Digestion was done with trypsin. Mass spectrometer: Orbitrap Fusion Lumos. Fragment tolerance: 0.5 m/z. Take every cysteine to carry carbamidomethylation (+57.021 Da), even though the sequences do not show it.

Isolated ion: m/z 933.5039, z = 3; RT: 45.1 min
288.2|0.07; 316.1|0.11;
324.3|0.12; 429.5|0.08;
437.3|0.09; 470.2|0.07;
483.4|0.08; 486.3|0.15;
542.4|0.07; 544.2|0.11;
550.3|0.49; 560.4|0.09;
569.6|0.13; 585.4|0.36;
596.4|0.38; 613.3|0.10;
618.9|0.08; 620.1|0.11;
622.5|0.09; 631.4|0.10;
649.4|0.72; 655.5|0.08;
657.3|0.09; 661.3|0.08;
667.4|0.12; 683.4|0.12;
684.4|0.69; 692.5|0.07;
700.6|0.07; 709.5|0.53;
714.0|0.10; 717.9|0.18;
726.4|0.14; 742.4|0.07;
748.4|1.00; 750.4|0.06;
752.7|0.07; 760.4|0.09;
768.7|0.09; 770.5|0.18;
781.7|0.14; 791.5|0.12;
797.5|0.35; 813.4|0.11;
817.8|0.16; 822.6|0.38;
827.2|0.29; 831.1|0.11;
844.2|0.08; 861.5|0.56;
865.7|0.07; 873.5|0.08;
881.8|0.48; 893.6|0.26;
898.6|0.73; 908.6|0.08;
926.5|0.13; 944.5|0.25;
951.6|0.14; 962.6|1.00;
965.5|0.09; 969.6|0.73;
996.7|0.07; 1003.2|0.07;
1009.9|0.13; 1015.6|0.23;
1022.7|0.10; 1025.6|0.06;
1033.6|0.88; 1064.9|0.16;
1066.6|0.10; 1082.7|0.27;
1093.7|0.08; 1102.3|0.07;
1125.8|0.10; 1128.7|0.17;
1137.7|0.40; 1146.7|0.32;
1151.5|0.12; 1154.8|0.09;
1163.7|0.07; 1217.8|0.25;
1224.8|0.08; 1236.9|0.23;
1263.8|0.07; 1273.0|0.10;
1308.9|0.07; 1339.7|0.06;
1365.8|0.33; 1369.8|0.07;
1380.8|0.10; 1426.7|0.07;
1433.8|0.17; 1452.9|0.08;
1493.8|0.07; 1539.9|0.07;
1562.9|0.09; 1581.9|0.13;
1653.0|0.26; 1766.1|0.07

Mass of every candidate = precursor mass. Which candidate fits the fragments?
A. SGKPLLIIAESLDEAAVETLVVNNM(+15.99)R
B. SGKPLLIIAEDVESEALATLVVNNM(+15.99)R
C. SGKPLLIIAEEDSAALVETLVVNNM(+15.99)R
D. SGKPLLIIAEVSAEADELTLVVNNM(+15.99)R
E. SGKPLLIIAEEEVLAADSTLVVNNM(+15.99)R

Pick B, SGKPLLIIAEDVESEALATLVVNNM(+15.99)R.

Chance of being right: 99%
Peak identities:
| m/z | ion |
|---|---|
| 483.4 | b5 |
| 550.3 | y4 |
| 569.6 | b11(2+) |
| 596.4 | b6 |
| 618.9 | b12(2+) |
| 631.4 | y5-H2O |
| 649.4 | y5 |
| 683.4 | b13(2+) |
| 692.5 | b7-NH3 |
| 709.5 | b7 |
| 748.4 | y6 |
| 791.5 | b15(2+) |
| 822.6 | b8 |
| 827.2 | b16(2+) |
| 861.5 | y7 |
| 865.7 | a9 |
| 893.6 | b9 |
| 944.5 | y8-H2O or y17-H2O(2+) |
| 962.6 | y8 |
| 969.6 | b19(2+) |
| 1015.6 | y9-H2O |
| 1022.7 | b10 |
| 1033.6 | y9 |
| 1102.3 | y20(2+) |
| 1128.7 | y10-H2O |
| 1137.7 | b11 |
| 1146.7 | y10 |
| 1217.8 | y11 |
| 1236.9 | b12 |
| 1263.8 | y23(2+) |
| 1365.8 | b13 |
| 1433.8 | y13 |
| 1452.9 | b14 |
| 1562.9 | y14 |
| 1581.9 | b15 |
| 1653.0 | b16 |
| 1766.1 | b17 |